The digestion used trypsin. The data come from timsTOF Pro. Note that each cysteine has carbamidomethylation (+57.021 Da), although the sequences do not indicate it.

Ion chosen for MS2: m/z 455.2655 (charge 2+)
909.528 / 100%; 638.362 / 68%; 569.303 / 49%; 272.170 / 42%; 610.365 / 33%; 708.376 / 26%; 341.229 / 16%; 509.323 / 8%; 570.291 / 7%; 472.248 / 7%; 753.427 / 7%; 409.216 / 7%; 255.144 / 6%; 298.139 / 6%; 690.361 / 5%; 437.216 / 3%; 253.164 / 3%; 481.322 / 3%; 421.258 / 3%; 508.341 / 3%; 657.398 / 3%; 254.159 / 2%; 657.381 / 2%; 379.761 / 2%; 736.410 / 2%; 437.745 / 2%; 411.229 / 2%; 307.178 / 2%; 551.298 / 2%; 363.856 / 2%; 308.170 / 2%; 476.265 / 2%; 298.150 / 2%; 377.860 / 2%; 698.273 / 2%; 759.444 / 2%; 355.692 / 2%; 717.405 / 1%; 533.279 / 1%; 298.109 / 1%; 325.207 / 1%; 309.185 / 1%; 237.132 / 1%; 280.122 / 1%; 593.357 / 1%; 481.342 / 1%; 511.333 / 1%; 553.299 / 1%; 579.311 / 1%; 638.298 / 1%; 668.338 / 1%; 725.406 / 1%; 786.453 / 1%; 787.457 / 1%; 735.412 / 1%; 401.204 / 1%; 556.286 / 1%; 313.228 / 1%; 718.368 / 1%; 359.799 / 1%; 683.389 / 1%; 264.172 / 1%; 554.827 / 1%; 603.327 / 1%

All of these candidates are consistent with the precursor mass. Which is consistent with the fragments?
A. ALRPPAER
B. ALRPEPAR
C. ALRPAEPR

Chosen: C (ALRPAEPR).

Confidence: confident
Annotated peaks:
y2-H2O+ 254.159
y2-NH3+ 255.144
y2+ 272.170
internal PAE 298.139
b3+ 341.229
y7-NH3++ 411.229
b4-NH3+ 421.258
y4+ 472.248
a5+ 481.322
b5+ 509.323
y5-H2O+ 551.298
y5+ 569.303
a6+ 610.365
b6+ 638.362
y6-NH3+ 708.376
b7-H2O+ 717.405
y6+ 725.406
b7+ 735.412
parent+ 909.528